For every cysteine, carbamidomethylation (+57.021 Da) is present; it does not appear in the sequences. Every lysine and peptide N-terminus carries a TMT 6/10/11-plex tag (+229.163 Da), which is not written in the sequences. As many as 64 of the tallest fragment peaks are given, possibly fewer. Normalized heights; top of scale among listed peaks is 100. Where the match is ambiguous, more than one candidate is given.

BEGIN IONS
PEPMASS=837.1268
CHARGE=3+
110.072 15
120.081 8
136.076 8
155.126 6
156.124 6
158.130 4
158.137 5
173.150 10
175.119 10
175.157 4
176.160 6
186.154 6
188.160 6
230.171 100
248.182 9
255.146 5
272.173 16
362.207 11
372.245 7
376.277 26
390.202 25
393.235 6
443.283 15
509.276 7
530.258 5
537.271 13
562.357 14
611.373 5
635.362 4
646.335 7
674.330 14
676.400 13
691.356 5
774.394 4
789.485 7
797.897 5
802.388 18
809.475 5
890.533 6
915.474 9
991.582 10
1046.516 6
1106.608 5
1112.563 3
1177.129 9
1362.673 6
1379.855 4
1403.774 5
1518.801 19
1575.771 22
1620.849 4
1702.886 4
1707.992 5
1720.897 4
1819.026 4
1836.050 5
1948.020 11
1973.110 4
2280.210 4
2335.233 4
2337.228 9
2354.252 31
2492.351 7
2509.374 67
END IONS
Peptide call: CFHQLMKDTTLNWK
Est. probability: 99%
Mods: only the fixed ones
Formula: C105[13C]12H184N25[15N]3O28S2
Intensity explained: 63%
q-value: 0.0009
Source protein: Thymidylate kinase (DTYMK, P23919)
Species: Homo sapiens
Observed mass: 2508.359 Da
Peaks accounted for:
ion	m/z
imm H	110.072
imm F	120.081
tag ion	230.171
a1	362.207
y1	376.277
b1	390.202
a2	509.276
b2	537.271
y2	562.357
a3	646.335
b3	674.330
y3	676.400
a4	774.394
y4	789.485
b4	802.388
y5	890.533
b5	915.474
y6	991.582
b6	1046.516
y7	1106.608
b7	1403.774
b8	1518.801
b10-H2O	1702.886
y10	1707.992
b10	1720.897
y11-NH3	1819.026
y11	1836.050
b12	1948.020
y12	1973.110
p	2509.374

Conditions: The specimen is from Homo sapiens. Sample details: strain: iPSC line with NKX2-1 GFP and SFTPC tdTomato reporters; material: iPSC-derived alveolar epithelial type 2 cells; genotype: doxycycline-inducible KRAS G12D in AAVS1; extract: whole proteome; tmt mix: doxycycline vs vehicle. Cleavage enzyme: trypsin. The instrument in this experiment was Q Exactive HF-X. Fragment m/z values are singly charged equivalents where a charge could be assigned, and as recorded otherwise.